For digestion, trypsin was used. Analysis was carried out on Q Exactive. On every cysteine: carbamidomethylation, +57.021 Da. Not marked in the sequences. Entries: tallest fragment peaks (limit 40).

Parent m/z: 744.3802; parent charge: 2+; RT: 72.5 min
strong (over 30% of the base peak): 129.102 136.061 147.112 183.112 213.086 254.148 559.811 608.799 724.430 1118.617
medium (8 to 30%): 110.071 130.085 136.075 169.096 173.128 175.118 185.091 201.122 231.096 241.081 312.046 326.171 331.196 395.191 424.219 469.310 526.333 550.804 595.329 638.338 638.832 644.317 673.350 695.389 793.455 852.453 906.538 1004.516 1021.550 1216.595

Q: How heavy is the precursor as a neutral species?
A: It comes to 1486.746 Da, via (m/z − 1.00728) × 2.

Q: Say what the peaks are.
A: y1 = 147.112 | y4 = 469.310 | y5 = 526.333 | y7 = 724.430 | y9 = 1004.516 | y11 = 1216.595 | y11^2+ = 608.799 | y12^2+ = 644.317 | b2 = 201.122 | y1-H2O = 129.102 | y1-NH3 = 130.085 | y8-H3PO4 = 793.455 | y9-H3PO4 = 906.538 | y11-H3PO4 = 1118.617 | y11-H3PO4^2+ = 559.811 | y12-H3PO4^2+ = 595.329 | b2-H2O = 183.112 | b3-H2O = 254.148 | a2 = 173.128 | parent-H3PO4^2+ = 695.389 | int. AP = 169.096 | int. PD-CO = 185.091 | int. PD = 213.086 | int. PDL = 326.171

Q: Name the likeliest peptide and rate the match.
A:
1. LSAPDLS[+79.9663]PTGPPKK, probability 99%

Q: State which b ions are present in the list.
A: b2.